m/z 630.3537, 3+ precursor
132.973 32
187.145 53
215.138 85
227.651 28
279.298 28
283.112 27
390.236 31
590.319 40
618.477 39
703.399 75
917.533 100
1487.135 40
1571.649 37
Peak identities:
y8: 917.53
b2: 215.14
y6: 703.40
a2: 187.15
y5: 590.32
y3: 390.24
First choice: LTEIESLSVTLLAESVK[Carbamidomethyl], probability 20%; or LTEIESLSVTLLAE[Carbamidomethyl]SVK, probability 10%; or anything else, probability 70%
Same sequence; the site is what is uncertain.
Neutral mass: 1888.039 Da

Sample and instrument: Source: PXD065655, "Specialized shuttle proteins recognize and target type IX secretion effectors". This sample is of Flavobacterium johnsoniae origin. Conditions of this sample: strain: CJ1827 (streptomycin-resistant derivative of ATCC 17061); material: cell lysate; medium: Casitone Yeast Extract (CYE); extract: anti-GFP co-immunoprecipitation after DSSO cross-linking. Proteolysis was carried out with trypsin. The instrument in this experiment was Q Exactive Plus. Fragment m/z values are singly charged equivalents where a charge could be assigned, and as recorded otherwise.